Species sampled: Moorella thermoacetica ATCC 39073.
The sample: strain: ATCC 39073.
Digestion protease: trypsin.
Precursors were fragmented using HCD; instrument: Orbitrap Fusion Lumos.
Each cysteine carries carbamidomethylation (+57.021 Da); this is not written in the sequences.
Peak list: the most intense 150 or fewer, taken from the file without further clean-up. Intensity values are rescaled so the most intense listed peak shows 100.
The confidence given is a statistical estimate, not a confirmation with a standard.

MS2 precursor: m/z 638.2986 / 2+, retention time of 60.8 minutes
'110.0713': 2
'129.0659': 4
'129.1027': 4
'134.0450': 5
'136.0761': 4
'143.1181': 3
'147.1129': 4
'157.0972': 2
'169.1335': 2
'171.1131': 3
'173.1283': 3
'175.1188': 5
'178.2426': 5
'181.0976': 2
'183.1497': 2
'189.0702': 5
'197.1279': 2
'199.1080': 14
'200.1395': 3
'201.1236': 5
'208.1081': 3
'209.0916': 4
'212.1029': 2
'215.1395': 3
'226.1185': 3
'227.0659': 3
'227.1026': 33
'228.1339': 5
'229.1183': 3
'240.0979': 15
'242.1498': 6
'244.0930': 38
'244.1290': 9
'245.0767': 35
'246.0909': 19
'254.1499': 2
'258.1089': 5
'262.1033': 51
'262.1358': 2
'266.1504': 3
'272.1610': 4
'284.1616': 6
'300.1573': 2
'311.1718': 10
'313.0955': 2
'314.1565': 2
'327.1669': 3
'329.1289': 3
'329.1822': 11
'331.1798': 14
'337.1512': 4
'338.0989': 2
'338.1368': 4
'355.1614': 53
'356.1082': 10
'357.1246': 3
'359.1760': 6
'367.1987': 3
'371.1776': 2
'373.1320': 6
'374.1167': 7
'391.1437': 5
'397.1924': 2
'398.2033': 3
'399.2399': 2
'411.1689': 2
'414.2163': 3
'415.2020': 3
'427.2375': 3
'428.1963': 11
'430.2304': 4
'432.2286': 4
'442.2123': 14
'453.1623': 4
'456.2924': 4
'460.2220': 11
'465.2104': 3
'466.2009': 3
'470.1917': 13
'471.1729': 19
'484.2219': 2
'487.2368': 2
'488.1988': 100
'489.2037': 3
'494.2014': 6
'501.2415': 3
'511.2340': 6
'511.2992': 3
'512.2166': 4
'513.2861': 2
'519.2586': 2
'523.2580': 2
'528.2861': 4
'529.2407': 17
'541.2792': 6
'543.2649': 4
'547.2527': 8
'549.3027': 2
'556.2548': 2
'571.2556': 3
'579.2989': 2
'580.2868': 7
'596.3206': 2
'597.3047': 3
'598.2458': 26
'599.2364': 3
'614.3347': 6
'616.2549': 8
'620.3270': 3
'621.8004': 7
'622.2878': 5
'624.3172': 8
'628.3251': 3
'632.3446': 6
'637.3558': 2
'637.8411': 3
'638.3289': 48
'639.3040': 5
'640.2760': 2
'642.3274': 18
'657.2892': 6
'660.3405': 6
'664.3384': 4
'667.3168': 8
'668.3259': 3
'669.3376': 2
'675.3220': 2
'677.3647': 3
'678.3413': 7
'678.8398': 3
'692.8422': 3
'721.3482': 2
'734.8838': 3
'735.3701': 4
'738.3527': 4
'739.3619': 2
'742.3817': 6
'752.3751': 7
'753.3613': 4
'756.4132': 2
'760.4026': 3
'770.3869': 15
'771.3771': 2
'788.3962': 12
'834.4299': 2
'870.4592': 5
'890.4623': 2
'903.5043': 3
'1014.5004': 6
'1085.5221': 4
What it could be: {"MGGLTSIQPEQD": "secure, 99%"}
Mods: none | Theoretical neutral mass: 1274.5813 Da | Backbone bonds with an ion: 10 of 11 | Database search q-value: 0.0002 | Neutral mass: 1274.583 Da | Order taken from the database: M1-G2
Identified fragments:
mz,ion
134.0450,y1
143.1181,int. GL-CO
171.1131,int. GL
173.1283,int. SI-CO
189.0702,b2
197.1279,int. LT-H2O
199.1080,int. PE-CO
201.1236,int. SI
209.0916,int. PE-H2O
215.1395,int. LT
226.1185,int. QP
227.1026,int. PE
228.1339,int. GGL
240.0979,int. EQ-H2O
242.1498,int. IQ
244.0930,y2-H2O
245.0767,y2-NH3
246.0909,b3
254.1499,int. GLT-H2O
258.1089,int. EQ
262.1033,y2
272.1610,int. GLT
311.1718,int. SIQ-H2O
329.1822,int. SIQ
331.1798,a4
337.1512,int. QPE-H2O
355.1614,int. QPE
359.1760,b4
373.1320,y3-H2O
374.1167,y3-NH3
391.1437,y3
430.2304,int. TSIQ
432.2286,a5
442.2123,b5-H2O
460.2220,b5
470.1917,y4-H2O
471.1729,y4-NH3
488.1988,y4
489.2037,y4+i
519.2586,a6
529.2407,b6-H2O
547.2527,b6
598.2458,y5-H2O
599.2364,y5-NH3
616.2549,y5
632.3446,a7
642.3274,b7-H2O
660.3405,b7
760.4026,a8
770.3869,b8-H2O
771.3771,b8-NH3
788.3962,b8
1014.5004,b10